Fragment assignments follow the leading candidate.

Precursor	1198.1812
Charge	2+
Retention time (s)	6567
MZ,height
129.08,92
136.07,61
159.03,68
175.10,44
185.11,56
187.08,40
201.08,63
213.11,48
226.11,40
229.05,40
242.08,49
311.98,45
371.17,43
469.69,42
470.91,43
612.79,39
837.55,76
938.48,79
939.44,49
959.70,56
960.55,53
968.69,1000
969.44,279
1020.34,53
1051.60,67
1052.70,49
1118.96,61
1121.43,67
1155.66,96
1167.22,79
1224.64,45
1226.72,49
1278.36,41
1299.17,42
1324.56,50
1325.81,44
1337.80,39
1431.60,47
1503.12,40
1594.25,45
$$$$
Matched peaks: no assignments
Rank 1: unidentified

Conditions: The origin of the sample is Mus musculus. Experimental condition: strain: Swiss; material: embryonic cerebral cortex lysate; time: embryonic day 13.5; extract: Strep-Tactin pull-down, on-bead tryptic digest. Protein digestion was performed with trypsin. Instrument: Orbitrap Fusion (fragmentation by HCD). Fragment masses are of low resolution, good to about 0.5 m/z.